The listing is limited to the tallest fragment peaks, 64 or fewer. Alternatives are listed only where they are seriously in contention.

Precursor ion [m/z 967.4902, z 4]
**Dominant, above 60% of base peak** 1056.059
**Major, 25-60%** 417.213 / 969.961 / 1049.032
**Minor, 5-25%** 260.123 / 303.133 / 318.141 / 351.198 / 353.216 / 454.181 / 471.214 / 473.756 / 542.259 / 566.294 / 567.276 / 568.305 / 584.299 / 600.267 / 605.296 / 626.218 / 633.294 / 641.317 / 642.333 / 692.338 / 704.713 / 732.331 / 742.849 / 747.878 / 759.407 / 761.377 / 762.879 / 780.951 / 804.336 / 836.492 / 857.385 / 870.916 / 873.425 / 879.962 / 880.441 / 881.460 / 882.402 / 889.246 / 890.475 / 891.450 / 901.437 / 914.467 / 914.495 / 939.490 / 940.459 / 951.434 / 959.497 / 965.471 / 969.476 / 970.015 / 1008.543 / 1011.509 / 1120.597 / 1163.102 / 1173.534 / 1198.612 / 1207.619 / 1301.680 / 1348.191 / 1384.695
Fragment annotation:
  879.96 y15^2
  1056.06 y19^2
  260.12 b3
  471.21 b5
  542.26 b6
  641.32 b7
  1173.53 b12
  1198.61 y22-NH3^2
  353.22 internal-PAAI
  584.30 internal-PLASSQ
Putative peptide: SATPNAVDQTSTPLASSQPAAIPDSLTTLSEYLNHLR
Estimated confidence: uncertain
Other possibilities: -

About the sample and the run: Sample source (organism): Arabidopsis thaliana. The sample: extract: IgG bead affinity purification, in-gel tryptic digest. For digestion, trypsin was used. Note that the instrument was maXis.